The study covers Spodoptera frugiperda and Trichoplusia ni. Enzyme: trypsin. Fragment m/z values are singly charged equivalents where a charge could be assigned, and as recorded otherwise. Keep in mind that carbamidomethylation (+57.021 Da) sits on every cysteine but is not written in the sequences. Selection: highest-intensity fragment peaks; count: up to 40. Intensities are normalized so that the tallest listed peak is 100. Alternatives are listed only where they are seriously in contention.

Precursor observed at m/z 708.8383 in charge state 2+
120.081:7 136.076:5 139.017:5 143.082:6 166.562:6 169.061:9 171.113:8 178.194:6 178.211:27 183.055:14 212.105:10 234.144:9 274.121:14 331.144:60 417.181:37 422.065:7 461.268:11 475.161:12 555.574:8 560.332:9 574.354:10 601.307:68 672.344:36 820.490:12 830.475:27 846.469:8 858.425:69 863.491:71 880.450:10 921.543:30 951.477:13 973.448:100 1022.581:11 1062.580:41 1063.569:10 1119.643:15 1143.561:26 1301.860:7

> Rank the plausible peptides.
(carb)-VMGIDWAPNTNR (high)

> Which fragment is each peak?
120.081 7 n/a
136.076 5 n/a
139.017 5 n/a
143.082 6 b1
166.562 6 n/a
169.061 9 n/a
171.113 8 GI internal
178.194 6 n/a
178.211 27 n/a
183.055 14 n/a
212.105 10 PN internal
234.144 9 n/a
274.121 14 b2
331.144 60 b3
417.181 37 MGID internal
422.065 7 n/a
461.268 11 n/a
475.161 12 n/a
555.574 8 n/a
560.332 9 n/a
574.354 10 n/a
601.307 68 y5
672.344 36 y6
820.490 12 n/a
830.475 27 n/a
846.469 8 n/a
858.425 69 y7
863.491 71 n/a
880.450 10 n/a
921.543 30 n/a
951.477 13 n/a
973.448 100 y8
1022.581 11 n/a
1062.580 41 n/a
1063.569 10 n/a
1119.643 15 n/a
1143.561 26 y10
1301.860 7 n/a

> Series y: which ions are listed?
y5, y6, y7, y8 and y10.

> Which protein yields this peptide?
Actin-related protein 2/3 complex subunit (arpc40, H9CTT0, Spodoptera frugiperda), residues 58 to 69 (shared; other genes: 2).

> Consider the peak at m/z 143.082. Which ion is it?
What appears at m/z 143.082 is b1, namely the first residue (V), charge 1+.